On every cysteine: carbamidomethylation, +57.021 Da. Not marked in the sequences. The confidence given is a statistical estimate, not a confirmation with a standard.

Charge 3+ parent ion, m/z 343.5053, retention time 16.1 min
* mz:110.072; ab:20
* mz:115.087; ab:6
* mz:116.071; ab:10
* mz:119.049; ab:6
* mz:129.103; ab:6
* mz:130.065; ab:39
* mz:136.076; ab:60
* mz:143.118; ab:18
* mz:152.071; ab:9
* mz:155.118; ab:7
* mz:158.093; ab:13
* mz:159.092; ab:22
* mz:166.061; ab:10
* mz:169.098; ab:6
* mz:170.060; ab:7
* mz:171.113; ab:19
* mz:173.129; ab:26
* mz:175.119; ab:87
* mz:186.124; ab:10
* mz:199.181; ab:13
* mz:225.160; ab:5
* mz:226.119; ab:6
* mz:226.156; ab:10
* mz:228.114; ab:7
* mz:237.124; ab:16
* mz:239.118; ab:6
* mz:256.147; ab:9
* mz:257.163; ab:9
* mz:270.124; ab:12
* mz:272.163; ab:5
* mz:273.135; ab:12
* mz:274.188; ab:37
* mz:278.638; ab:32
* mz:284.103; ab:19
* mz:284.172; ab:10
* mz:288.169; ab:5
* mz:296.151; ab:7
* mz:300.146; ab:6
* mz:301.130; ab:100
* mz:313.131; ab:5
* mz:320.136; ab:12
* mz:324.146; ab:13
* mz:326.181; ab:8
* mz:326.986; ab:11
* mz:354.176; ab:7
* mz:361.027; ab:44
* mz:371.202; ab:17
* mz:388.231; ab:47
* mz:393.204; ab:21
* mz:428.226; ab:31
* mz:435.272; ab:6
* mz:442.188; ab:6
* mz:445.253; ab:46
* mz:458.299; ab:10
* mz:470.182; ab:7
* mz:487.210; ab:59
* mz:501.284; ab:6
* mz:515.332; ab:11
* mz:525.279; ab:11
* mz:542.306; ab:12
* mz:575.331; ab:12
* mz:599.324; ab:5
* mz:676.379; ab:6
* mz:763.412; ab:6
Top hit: YHWPGNVR (confidence 99%)
Modifications: none; Formula: C48H65N15O11; Calculated mass: 1027.4988 Da; Precursor error: -4.6 ppm; Matched intensity: 53%; Backbone bonds with an ion: 6 of 7; Source protein: Sigma-54 dependent transcriptional regulator (VC_0665, Q9KU59); Precursor neutral mass: 1027.494 Da; Residues whose order the peaks leave open: Y1-H2
What each peak is:
* mz:110.072; ab:20; annotation:Imm-H
* mz:115.087; ab:6; annotation:?
* mz:116.071; ab:10; annotation:?
* mz:119.049; ab:6; annotation:?
* mz:129.103; ab:6; annotation:?
* mz:130.065; ab:39; annotation:?
* mz:136.076; ab:60; annotation:Imm-Y
* mz:143.118; ab:18; annotation:?
* mz:152.071; ab:9; annotation:?
* mz:155.118; ab:7; annotation:?
* mz:158.093; ab:13; annotation:y1-NH3
* mz:159.092; ab:22; annotation:Imm-W
* mz:166.061; ab:10; annotation:?
* mz:169.098; ab:6; annotation:?
* mz:170.060; ab:7; annotation:?
* mz:171.113; ab:19; annotation:?
* mz:173.129; ab:26; annotation:?
* mz:175.119; ab:87; annotation:y1
* mz:186.124; ab:10; annotation:?
* mz:199.181; ab:13; annotation:?
* mz:225.160; ab:5; annotation:?
* mz:226.119; ab:6; annotation:?
* mz:226.156; ab:10; annotation:?
* mz:228.114; ab:7; annotation:?
* mz:237.124; ab:16; annotation:?
* mz:239.118; ab:6; annotation:?
* mz:256.147; ab:9; annotation:?
* mz:257.163; ab:9; annotation:y2-NH3
* mz:270.124; ab:12; annotation:?
* mz:272.163; ab:5; annotation:?
* mz:273.135; ab:12; annotation:a2
* mz:274.188; ab:37; annotation:y2
* mz:278.638; ab:32; annotation:?
* mz:284.103; ab:19; annotation:?
* mz:284.172; ab:10; annotation:?
* mz:288.169; ab:5; annotation:?
* mz:296.151; ab:7; annotation:HW-CO internal
* mz:300.146; ab:6; annotation:?
* mz:301.130; ab:100; annotation:b2
* mz:313.131; ab:5; annotation:?
* mz:320.136; ab:12; annotation:?
* mz:324.146; ab:13; annotation:HW internal
* mz:326.181; ab:8; annotation:?
* mz:326.986; ab:11; annotation:?
* mz:354.176; ab:7; annotation:?
* mz:361.027; ab:44; annotation:?
* mz:371.202; ab:17; annotation:y3-NH3
* mz:388.231; ab:47; annotation:y3
* mz:393.204; ab:21; annotation:?
* mz:428.226; ab:31; annotation:y4-NH3
* mz:435.272; ab:6; annotation:?
* mz:442.188; ab:6; annotation:?
* mz:445.253; ab:46; annotation:y4
* mz:458.299; ab:10; annotation:?
* mz:470.182; ab:7; annotation:?
* mz:487.210; ab:59; annotation:b3
* mz:501.284; ab:6; annotation:?
* mz:515.332; ab:11; annotation:?
* mz:525.279; ab:11; annotation:y5-NH3
* mz:542.306; ab:12; annotation:y5
* mz:575.331; ab:12; annotation:?
* mz:599.324; ab:5; annotation:?
* mz:676.379; ab:6; annotation:?
* mz:763.412; ab:6; annotation:?

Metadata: Sample origin: Vibrio cholerae O1 biovar El Tor str. N16961. Cells lysed by French Press, membranes pelleted by ultracentrifugation, SDS-PAGE gel cut into 10 bands, in-gel trypsin digestion, nanoLC-MS/MS on Orbitrap Fusion Lumos, data-dependent acquisition. The sample was digested using trypsin. Acquisition instrument: Orbitrap Fusion Lumos.